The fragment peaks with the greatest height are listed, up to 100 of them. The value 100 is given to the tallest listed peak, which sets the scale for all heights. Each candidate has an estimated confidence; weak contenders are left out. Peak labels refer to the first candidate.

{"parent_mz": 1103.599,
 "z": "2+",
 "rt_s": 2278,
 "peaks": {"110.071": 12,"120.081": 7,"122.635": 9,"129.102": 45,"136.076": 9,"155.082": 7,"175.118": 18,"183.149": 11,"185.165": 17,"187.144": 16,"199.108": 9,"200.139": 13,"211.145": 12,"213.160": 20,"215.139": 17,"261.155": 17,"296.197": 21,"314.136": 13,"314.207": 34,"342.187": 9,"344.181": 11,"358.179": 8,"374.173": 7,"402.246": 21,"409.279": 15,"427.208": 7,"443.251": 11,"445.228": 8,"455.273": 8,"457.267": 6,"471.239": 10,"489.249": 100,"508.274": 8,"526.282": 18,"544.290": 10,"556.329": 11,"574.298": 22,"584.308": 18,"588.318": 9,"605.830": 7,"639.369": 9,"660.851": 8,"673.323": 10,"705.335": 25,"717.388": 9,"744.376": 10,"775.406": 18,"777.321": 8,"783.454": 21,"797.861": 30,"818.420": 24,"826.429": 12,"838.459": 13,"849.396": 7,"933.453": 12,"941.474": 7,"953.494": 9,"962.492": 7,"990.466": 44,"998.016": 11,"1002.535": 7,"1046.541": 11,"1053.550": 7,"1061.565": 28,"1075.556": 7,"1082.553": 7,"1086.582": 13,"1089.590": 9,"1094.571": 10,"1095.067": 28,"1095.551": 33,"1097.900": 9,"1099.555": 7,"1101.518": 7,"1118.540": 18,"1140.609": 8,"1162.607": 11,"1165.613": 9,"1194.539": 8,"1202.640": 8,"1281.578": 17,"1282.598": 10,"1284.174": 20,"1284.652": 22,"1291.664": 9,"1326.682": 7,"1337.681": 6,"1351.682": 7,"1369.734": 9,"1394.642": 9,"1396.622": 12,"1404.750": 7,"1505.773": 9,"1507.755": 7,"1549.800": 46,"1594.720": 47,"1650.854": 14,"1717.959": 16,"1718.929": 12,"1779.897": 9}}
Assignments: 261.155: y2, 489.249: y4, 588.318: y5, 838.459: y7, 953.494: y8, 1549.800: y14, 775.406: y14++, 1650.854: y15, 1779.897: y16, 213.160: b2, 314.207: b3, 556.329: b5, 1505.773: b14, 129.102: y1-H2O, 471.239: y4-H2O, 296.197: b3-H2O, 409.279: b4-H2O, 639.369: b6-H2O, 185.165: a2, 1095.067: precursor-NH3++, 344.181: int TIE, 445.228: int TIET, 457.267: int ITIE, 110.071: imm(H)
Assignment: VITIETPTGELVDHLVPMNK, probability 0.99
Modified residues: none; Formula: C98H164N24O31S; Calculated mass: 2205.1715 Da; Share of listed intensity explained: 33%; Organism: Akkermansia muciniphila; Measured neutral mass: 2205.183 Da
Likely co-fragmented peptide: AKPIM[Oxidation]LEPIMSVEASTPTDYQGDIMGDLNR (3+), giving 175.118: y1, 200.139: b2, 402.246: y3, 574.298: y5, 705.335: y6, 818.420: y7, 990.466: y9, 1140.609: b10, 1396.622: y12, 1594.720: y14

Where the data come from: Sample source (organism): Akkermansia muciniphila ATCC BAA-835. Experimental condition: strain: MucT (ATCC BAA-835); material: cells; medium: basal medium; treatment: vehicle control; time: 21 h. Enzyme used for proteolysis: trypsin. These are HCD spectra acquired on Orbitrap Exploris 480.